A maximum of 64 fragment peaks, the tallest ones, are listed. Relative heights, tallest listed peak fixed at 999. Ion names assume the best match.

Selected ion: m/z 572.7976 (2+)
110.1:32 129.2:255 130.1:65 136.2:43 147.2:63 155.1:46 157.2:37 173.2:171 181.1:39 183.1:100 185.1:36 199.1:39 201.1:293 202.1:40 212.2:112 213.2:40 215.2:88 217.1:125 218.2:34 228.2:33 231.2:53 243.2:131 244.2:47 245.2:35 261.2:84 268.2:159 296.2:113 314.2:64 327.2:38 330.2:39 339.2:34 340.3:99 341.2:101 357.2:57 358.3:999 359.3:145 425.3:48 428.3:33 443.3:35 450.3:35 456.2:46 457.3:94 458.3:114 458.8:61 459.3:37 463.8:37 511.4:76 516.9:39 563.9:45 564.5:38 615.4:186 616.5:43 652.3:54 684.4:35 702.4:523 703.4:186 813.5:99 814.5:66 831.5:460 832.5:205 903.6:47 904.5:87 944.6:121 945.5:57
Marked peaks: 129.2 y1-H2O, 147.2 y1, 173.2 a2, 183.1 b2-H2O, 201.1 b2, 243.2 y2-H2O, 261.2 y2, 296.2 b3-H2O, 314.2 b3, 340.3 y3-H2O, 341.2 y3-NH3, 358.3 y3, 359.3 y3 M+1, 425.3 b4-H2O, 443.3 b4, 457.3 y4, 563.9 p-H2O²⁺, 615.4 y6, 616.5 y6 M+1, 684.4 y7-H2O, 702.4 y7, 703.4 y7 M+1, 813.5 y8-H2O, 831.5 y8, 832.5 y8 M+1, 944.6 y9, 945.5 y9 M+1
Rank 1: EAIESGTVPNK [secure]
Modifications: none; Chemical formula: C48H81N13O19; Calculated monoisotopic mass: 1143.5772 Da; Error: +3.0 ppm; Matched intensity: 70%; Backbone bonds with an ion: 8 of 10; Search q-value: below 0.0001; Protein's organism: Nitrosopumilus maritimus; Precursor neutral mass: 1143.581 Da; Residues whose order the peaks leave open: E1-A2, G6-T7

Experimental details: Sample source (organism): Nitrosopumilus maritimus SCM1. Digested with trypsin. Which instrument? Orbitrap Fusion. Expect fragment mass errors of up to 0.5 m/z.